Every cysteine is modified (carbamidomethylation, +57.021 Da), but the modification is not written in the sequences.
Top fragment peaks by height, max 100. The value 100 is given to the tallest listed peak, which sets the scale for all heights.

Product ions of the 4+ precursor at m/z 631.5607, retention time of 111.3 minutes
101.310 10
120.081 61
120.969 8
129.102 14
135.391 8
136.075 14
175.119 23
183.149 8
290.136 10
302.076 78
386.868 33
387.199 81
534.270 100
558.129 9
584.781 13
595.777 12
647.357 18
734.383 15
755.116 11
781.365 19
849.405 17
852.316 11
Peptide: ERDQCYKPILEELDSLFPDR
Certainty: high
Modified residues: only the fixed ones | Chemical formula: C110H171N29O37S | Calculated monoisotopic mass: 2522.2111 Da | Error: +1.0 ppm | Bonds covered: 9 of 19 | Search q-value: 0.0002 | Order taken from the database: E1-Y6, K7-I9, L10-E12, P18-D19
Annotated peaks:
m/z 175.12: y(1)
m/z 387.20: y(3)
m/z 534.27: y(4)
m/z 647.36: y(5)
m/z 734.38: y(6)
m/z 849.41: y(7)
m/z 852.32: b(6)
m/z 595.78: b(9) 2+
m/z 781.37: b(12) 2+
m/z 120.08: imm F
m/z 136.08: imm Y

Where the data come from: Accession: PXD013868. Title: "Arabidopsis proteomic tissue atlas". The sample was prepared from Arabidopsis thaliana. Sample details: strain: Columbia-0; genotype: wild type. Proteolysis was carried out with trypsin. Fragment spectra were generated by HCD and measured on Q Exactive HF.